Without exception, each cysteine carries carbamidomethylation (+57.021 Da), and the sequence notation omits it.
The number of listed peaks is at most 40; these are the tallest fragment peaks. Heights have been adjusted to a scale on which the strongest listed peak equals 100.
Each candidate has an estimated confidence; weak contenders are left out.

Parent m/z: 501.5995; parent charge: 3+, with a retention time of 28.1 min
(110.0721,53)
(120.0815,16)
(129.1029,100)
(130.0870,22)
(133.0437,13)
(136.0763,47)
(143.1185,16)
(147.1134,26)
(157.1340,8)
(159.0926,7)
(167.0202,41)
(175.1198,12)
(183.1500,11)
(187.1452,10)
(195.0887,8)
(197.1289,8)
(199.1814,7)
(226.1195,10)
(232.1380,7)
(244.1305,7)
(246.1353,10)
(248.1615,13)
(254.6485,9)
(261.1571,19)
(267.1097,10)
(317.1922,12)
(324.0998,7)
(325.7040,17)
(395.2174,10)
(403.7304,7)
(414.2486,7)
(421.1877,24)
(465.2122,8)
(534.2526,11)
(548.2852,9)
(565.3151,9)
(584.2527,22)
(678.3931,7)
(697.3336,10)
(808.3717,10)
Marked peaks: y1 +K = 147.1134; y2 +N = 261.1571; y3 +C = 421.1877; y4 +Y = 584.2527; y5 +L = 697.3336; b4^2 = 254.6485; b5 +G = 565.3151; b6 +I = 678.3931; b7^2 +Q = 403.7304; y1-18 = 129.1029; y1-17 = 130.0870; y2-17 = 244.1305; y6-17 = 808.3717; b4-17^2 = 246.1353; b5-17 = 548.2852; b7-17^2 = 395.2174; internal HG = 195.0887; internal EH = 267.1097; internal YC = 324.0998; immonium H = 110.0721; immonium C(cam) = 133.0437; immonium Y = 136.0763
Possible sequences:
- KLEHGIQLYCNK (prob. 0.99)
Modifications: only the fixed ones; Monoisotopic mass: 1501.7711 Da; Mass error: +3.7 ppm; Intensity explained: 66%; Bond coverage: 8 of 11; Protein match: Chaperone protein HtpG (HtpG, Q1PZN3); Location: 283-294; Measured neutral mass: 1501.777 Da

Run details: The study covers Candidatus Kuenenia stuttgartensis and Candidatus Brocadia sapporoensis. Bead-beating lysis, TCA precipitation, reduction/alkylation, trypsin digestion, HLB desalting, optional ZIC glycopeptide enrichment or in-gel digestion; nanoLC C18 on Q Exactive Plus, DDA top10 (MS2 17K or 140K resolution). The sample: material: enrichment culture biomass. Digestion: trypsin. Fragmentation technique: HCD.